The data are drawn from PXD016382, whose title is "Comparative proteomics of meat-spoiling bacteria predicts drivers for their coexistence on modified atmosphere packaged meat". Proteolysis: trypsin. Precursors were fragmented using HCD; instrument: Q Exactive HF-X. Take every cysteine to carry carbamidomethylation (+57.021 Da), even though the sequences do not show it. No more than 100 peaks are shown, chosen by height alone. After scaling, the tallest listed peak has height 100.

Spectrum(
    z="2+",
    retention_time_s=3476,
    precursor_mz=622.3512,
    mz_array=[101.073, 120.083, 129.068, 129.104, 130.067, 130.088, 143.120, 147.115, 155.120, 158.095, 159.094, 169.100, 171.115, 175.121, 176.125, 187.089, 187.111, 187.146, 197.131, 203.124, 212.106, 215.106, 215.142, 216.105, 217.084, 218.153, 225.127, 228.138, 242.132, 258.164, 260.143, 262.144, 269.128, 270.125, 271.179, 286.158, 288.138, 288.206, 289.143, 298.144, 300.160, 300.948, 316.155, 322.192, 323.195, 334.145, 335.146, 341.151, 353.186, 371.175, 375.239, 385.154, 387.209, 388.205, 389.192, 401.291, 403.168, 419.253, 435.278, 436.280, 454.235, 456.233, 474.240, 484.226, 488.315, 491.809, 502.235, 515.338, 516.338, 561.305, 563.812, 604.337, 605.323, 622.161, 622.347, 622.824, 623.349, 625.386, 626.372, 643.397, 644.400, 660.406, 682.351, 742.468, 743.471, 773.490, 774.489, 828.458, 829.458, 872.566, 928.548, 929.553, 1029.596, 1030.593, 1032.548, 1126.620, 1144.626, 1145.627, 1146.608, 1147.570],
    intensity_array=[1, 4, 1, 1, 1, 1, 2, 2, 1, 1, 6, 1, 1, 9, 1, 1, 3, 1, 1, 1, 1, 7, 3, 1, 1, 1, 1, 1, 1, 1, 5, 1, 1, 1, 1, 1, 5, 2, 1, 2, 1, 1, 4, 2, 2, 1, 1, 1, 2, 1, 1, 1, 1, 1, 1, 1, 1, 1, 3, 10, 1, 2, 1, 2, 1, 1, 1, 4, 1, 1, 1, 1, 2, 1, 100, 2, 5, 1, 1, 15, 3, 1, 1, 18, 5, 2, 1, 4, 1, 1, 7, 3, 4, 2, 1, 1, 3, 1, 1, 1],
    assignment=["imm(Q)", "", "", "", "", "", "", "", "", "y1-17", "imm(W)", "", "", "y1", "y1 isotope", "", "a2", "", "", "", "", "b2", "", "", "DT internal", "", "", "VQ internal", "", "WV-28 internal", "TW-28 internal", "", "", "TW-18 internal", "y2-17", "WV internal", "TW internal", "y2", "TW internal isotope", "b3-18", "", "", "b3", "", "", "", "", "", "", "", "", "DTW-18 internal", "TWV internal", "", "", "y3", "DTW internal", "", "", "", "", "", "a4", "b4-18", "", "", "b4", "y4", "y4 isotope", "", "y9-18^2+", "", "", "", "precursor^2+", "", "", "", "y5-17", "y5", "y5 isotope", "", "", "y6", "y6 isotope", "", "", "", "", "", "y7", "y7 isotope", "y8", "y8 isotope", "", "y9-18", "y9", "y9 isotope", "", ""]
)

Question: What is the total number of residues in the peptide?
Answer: 10 residues in total.

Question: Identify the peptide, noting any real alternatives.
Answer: VDTWVQNLLR [0.99]

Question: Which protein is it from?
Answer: 16S rRNA (cytosine(967)-C(5))-methyltransferase (rsmB, A0AAW8R7F2, Carnobacterium divergens), residues 83 to 92 (shared; other genes: 1).

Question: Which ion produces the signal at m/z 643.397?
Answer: m/z 643.397 represents y5, namely the last 5 residues (QNLLR), charge 1+.

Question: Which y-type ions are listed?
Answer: y1, y2, y3, y4, y5, y6, y7, y8 and y9.